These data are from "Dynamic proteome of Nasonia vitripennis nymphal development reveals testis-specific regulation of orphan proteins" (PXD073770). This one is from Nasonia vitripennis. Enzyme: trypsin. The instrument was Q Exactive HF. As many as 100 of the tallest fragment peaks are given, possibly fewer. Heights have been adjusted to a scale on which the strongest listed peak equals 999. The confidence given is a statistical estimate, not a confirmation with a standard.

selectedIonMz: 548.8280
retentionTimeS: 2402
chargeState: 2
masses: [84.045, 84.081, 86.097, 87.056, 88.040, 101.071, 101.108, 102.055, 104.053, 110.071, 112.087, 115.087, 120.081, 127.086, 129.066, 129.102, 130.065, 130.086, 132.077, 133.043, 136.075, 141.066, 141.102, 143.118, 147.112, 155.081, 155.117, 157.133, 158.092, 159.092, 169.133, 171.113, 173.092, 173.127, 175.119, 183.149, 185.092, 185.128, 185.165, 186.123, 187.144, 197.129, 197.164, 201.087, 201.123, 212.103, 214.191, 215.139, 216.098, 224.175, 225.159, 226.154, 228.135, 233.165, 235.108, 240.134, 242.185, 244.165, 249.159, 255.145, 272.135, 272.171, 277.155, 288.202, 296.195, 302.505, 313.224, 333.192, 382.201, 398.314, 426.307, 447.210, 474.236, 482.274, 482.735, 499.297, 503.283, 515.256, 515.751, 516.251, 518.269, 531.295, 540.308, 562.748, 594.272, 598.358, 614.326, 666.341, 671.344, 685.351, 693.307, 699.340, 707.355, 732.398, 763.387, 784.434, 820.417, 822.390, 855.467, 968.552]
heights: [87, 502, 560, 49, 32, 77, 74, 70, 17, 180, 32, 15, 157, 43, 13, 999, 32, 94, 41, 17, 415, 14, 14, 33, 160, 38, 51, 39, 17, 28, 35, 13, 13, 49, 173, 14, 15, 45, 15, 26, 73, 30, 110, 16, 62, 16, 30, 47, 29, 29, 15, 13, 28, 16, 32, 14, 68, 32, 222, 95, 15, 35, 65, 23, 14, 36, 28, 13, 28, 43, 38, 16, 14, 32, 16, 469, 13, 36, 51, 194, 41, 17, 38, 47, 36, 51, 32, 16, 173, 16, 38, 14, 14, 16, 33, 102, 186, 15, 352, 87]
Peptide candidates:
#1 KIAIGDPLNR (99%)
Elemental formula: C48H85N15O14; Monoisotopic mass: 1095.6400 Da; Cleavages seen: 7 of 9; From protein: 10-formyltetrahydrofolate dehydrogenase (100119020, A0A7M7G7T3); Protein positions: 733-742; Order not shown by the fragments: P7-N9
Explained peaks:
mz,ion
84.081,immonium K-NH3
86.097,immonium L/I
87.056,immonium N
88.040,immonium D
101.108,a1
112.087,immonium R-NH3
158.092,y1-NH3
175.119,y1
214.191,a2
224.175,b2-H2O
225.159,b2-NH3
233.165,b5-H2O^2
242.185,b2
272.135,y2-NH3
296.195,b3-NH3
313.224,b3
398.314,a4
426.307,b4
482.274,y4-NH3
499.297,y4
598.358,b6
614.326,y5
671.344,y6
784.434,y7
855.467,y8
968.552,y9